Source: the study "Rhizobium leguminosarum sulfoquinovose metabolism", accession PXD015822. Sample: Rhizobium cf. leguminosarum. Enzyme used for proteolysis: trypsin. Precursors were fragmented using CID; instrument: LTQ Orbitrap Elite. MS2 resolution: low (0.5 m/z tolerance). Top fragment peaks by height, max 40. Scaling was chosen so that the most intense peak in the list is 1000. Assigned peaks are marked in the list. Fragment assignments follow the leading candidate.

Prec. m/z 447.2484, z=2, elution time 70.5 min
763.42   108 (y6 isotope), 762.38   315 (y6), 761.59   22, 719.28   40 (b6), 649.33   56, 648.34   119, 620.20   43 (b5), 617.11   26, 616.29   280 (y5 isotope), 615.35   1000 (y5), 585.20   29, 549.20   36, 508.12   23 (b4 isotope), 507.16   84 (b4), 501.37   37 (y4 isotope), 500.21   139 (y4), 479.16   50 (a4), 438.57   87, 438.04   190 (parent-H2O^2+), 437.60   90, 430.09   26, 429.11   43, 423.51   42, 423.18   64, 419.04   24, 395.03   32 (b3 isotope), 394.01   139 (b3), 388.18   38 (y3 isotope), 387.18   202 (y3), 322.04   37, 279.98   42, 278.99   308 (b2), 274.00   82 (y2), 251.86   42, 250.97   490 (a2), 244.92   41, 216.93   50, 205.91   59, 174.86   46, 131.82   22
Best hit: MFDLIVR
ID confidence: 95%
Modified residues: none
Calculated monoisotopic mass: 892.4841 Da
Neutral mass: 892.482 Da